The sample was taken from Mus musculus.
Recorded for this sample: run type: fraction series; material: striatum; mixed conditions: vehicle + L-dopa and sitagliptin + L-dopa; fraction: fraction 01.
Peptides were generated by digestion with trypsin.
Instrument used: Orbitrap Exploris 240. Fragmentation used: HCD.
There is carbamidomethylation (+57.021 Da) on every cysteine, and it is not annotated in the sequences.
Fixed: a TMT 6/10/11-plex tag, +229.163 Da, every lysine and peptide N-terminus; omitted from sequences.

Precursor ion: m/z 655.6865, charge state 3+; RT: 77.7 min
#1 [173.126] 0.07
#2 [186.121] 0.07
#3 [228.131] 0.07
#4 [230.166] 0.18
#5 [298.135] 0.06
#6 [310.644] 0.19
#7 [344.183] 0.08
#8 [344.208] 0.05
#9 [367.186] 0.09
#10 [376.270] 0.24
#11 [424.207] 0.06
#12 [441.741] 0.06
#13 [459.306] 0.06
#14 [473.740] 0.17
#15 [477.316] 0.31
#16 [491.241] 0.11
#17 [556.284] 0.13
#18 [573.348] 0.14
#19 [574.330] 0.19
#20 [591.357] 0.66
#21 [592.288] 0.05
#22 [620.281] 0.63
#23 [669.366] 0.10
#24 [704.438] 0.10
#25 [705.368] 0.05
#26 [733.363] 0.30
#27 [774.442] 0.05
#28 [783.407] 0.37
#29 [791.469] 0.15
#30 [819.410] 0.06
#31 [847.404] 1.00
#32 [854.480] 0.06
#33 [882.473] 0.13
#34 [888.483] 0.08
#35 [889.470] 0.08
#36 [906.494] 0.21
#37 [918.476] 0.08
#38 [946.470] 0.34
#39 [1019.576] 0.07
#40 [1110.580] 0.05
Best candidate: NM[+15.9949]ELNVLDSLNTK
Chance of being right: 0.99
Next best: none close
Modified residues: oxidation on M2; Formula: C78[13C]8H147N19[15N]2O28S; Calculated monoisotopic mass: 1964.0654 Da; Share of listed intensity explained: 87%; Bond coverage: 12 of 12; Taxon: Mus musculus; Precursor neutral mass: 1964.038 Da
Labelled peaks: y1 at 376.270, y2 at 477.316, y3 at 591.357, y4 at 704.438, y5 at 791.469, y6 at 906.494, y7 at 1019.576, b1 at 344.208, b2 at 491.241, b3 at 620.281, b4 at 733.363, b5 at 847.404, b6 at 946.470, y2-H2O at 459.306, y3-H2O at 573.348, y3-NH3 at 574.330, y5-NH3 at 774.442, y6-H2O at 888.483, y6-NH3 at 889.470, b3-CH4SO at 556.284, b4-CH4SO at 669.366, b5-CH4SO at 783.407, b6-CH4SO at 882.473, b8-CH4SO at 1110.580, a3 at 592.288, a4 at 705.368, a5 at 819.410, a6 at 918.476, int LN at 228.131, whole tag at 230.166